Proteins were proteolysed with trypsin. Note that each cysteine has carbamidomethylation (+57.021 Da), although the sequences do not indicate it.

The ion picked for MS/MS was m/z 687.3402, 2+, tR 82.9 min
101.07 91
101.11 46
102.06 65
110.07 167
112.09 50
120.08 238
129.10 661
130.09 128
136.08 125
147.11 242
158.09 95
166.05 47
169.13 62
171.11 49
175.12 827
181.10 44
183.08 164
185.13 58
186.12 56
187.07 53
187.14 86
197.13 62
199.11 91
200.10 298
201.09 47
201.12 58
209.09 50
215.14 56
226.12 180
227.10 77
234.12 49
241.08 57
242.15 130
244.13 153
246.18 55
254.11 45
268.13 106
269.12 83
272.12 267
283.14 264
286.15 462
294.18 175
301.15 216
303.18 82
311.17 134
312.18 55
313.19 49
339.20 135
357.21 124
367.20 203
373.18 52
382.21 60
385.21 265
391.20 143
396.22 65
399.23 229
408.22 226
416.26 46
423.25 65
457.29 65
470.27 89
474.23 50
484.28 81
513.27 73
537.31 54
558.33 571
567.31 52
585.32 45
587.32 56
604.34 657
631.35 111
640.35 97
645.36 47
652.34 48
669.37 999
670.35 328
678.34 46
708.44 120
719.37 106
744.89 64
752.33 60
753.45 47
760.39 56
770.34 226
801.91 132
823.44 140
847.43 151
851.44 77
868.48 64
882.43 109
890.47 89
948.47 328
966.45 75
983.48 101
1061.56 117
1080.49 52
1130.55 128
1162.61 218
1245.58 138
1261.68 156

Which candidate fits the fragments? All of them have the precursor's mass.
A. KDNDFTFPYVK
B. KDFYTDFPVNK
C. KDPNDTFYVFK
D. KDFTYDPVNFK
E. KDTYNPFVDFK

Final answer: D, KDFTYDPVNFK. b and y ions matched in the spectrum: 5 for A, 9 for B, 6 for C, 14 for D and 6 for E.

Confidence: almost certain, 99%
Assignments: 147.11: y1, 294.18: y2, 408.22: y3, 604.34: y5, 719.37: y6, 882.43: y7, 983.48: y8, 1130.55: y9, 1245.58: y10, 244.13: b2, 391.20: b3, 770.34: b6, 966.45: b8, 1080.49: b9, 129.10: y1-H2O, 130.09: y1-NH3, 587.32: y5-NH3, 226.12: b2-H2O, 227.10: b2-NH3, 373.18: b3-H2O, 474.23: b4-H2O, 752.33: b6-H2O, 101.11: a1, 311.17: int PVN, 120.08: F immonium, 136.08: Y immonium